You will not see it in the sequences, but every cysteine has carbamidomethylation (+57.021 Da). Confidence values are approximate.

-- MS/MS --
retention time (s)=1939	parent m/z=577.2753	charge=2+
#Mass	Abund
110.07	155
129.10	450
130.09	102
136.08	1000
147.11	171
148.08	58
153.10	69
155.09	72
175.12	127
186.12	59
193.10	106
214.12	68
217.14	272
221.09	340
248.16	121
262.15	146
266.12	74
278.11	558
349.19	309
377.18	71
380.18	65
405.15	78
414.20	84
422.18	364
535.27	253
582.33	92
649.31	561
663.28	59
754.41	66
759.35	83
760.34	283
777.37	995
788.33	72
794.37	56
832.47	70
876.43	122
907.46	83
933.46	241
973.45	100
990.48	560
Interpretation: YGGVQNLCSR, 99%
Precursor error: +1.3 ppm
Cleavages seen: 9 of 9
Protein match: Plasma membrane calcium-transporting ATPase 4 (ATP2B4, P23634)
Protein positions: 48-57
Organism: Homo sapiens
Measured neutral mass: 1152.536 Da
Labelled peaks:
- 136.08: imm(Y)
- 175.12: y1
- 193.10: a2
- 214.12: int. GGV
- 221.09: b2
- 262.15: y2
- 278.11: b3
- 349.19: a4
- 377.18: b4
- 380.18: y6-H2O++
- 405.15: y3-NH3
- 422.18: y3
- 535.27: y4
- 649.31: y5
- 759.35: y6-H2O
- 760.34: y6-NH3
- 777.37: y6
- 876.43: y7
- 933.46: y8
- 973.45: y9-NH3
- 990.48: y9

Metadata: This sample is of Homo sapiens origin. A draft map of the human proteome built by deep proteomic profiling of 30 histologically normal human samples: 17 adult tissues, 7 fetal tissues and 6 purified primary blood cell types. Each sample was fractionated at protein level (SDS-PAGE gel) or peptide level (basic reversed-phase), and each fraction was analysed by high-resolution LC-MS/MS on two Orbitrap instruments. Conditions of this sample: clinical group: histologically normal; time: adult; material: retina; extract: basic reversed-phase peptide fractionation; method: basic reversed-phase fractionation, LTQ Orbitrap Elite; fraction: 03. Method used for fragmentation: HCD.